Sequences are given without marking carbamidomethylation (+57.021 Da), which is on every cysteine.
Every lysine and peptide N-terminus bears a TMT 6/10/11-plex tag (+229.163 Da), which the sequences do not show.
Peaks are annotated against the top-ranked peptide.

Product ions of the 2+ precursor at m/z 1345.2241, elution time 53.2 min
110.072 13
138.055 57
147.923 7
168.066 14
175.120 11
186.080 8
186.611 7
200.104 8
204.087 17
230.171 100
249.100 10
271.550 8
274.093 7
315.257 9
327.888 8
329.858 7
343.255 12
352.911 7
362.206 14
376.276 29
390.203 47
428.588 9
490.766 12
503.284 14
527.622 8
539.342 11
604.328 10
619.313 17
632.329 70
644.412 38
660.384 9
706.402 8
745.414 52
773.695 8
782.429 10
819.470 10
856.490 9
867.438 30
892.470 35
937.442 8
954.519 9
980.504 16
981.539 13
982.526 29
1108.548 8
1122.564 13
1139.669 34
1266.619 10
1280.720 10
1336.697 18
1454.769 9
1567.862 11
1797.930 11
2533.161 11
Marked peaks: y1 at 376.276, y2 at 539.342, y4 at 782.429, y5 at 1139.669, y8 at 1454.769, y9 at 1567.862, y11 at 1797.930, b1 at 390.203, b2 at 503.284, b3 at 632.329, b4 at 745.414, b5 at 892.470, b7 at 1122.564, b12^2 at 954.519, a1 at 362.206, a3 at 604.328, prec-NH3^2 at 1336.697, intact tag at 230.171
Peptide: CLELFTELAEDKENYK
Match probability: 99%
Molecular formula: C112[13C]12H196N23[15N]3O37S
Monoisotopic mass: 2688.4289 Da
Matched intensity: 51%
Source protein: Heat shock protein HSP 90-alpha (HSP90AA1, P07900)
Species: Homo sapiens

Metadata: The sample was obtained from Homo sapiens. The protein sample was treated with trypsin for digestion. The instrument was Q Exactive, and the fragmentation method was HCD.